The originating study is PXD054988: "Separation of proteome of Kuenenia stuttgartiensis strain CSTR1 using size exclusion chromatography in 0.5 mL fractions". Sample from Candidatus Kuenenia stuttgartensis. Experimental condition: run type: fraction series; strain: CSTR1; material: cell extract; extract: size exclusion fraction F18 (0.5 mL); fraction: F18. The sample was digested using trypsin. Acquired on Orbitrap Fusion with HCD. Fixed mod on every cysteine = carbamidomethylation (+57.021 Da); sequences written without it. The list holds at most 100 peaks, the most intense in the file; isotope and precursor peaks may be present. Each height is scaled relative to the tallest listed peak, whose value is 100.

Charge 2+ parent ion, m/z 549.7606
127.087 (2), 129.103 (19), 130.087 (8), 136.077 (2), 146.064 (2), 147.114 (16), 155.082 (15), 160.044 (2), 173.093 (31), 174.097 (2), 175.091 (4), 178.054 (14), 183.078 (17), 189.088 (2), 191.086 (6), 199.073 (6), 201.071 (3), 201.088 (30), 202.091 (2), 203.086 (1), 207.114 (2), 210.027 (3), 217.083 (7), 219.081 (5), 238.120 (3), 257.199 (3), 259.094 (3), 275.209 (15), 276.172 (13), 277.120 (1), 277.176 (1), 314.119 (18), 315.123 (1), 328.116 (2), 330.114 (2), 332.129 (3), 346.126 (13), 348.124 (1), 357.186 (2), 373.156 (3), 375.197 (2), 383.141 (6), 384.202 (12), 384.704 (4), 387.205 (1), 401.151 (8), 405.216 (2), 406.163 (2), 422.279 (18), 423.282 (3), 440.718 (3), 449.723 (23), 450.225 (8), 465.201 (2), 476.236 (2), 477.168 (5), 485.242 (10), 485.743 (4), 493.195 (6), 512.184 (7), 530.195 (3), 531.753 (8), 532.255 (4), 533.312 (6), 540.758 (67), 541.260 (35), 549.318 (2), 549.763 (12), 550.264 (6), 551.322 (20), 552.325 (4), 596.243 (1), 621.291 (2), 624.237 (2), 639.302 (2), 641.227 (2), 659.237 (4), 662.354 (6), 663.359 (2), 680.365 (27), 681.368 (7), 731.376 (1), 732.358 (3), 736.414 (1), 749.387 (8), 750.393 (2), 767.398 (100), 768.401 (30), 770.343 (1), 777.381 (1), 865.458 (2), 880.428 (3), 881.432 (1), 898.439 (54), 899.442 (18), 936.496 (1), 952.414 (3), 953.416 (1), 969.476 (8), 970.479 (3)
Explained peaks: 147.114 = y_1 +K | 275.209 = y_2 +K | 422.279 = y_3 +F | 680.365 = y_5 +EE | 767.398 = y_6 +S | 384.202 = y_6 2+ | 898.439 = y_7 +M | 449.723 = y_7 2+ | 969.476 = y_8 +A | 485.242 = y_8 2+ | 201.088 = b_2 +EA | 332.129 = b_3 +M | 952.414 = b_8 | 129.103 = y_1-H2O | 130.087 = y_1-NH3 | 257.199 = y_2-H2O | 533.312 = y_4-H2O | 662.354 = y_5-H2O | 749.387 = y_6-H2O | 375.197 = y_6-H2O 2+ | 880.428 = y_7-H2O | 440.718 = y_7-H2O 2+ | 476.236 = y_8-H2O 2+ | 183.078 = b_2-H2O | 314.119 = b_3-H2O | 401.151 = b_4-H2O | 530.195 = b_5-H2O | 659.237 = b_6-H2O | 173.093 = a_2 | 540.758 = parent-H2O 2+ | 549.763 = parent 2+ | 175.091 = int. AM-CO | 189.088 = int. SE-CO | 191.086 = int. MS-CO | 199.073 = int. SE-H2O | 201.071 = int. MS-H2O | 203.086 = int. AM | 217.083 = int. SE | 219.081 = int. MS | 259.094 = int. EE | 276.172 = int. FK | 277.120 = int. EF | 328.116 = int. SEE-H2O | 330.114 = int. MSE-H2O | 346.126 = int. SEE | 348.124 = int. MSE | 387.205 = int. EFK-H2O | 405.216 = int. EFK | 406.163 = int. EEF | 477.168 = int. MSEE | 493.195 = int. SEEF | 174.097 = a_2 isotope | 202.091 = b_2 isotope | 277.176 = int. FK isotope | 315.123 = b_3-H2O isotope | 384.704 = y_6 2+ isotope | 423.282 = y_3 isotope | 450.225 = y_7 2+ isotope | 485.743 = y_8 2+ isotope | 541.260 = parent-H2O 2+ isotope | 550.264 = parent 2+ isotope | 663.359 = y_5-H2O isotope | 681.368 = y_5 isotope | 750.393 = y_6-H2O isotope | 768.401 = y_6 isotope | 881.432 = y_7-H2O isotope | 899.442 = y_7 isotope | 953.416 = b_8 isotope | 970.479 = y_8 isotope
Proposed peptide: EAMSEEFKK
Confidence in the match: near certain, 99%
Modifications: none
Monoisotopic mass: 1097.5063 Da
Precursor error: +0.3 ppm
Cleavages seen: 7 of 8
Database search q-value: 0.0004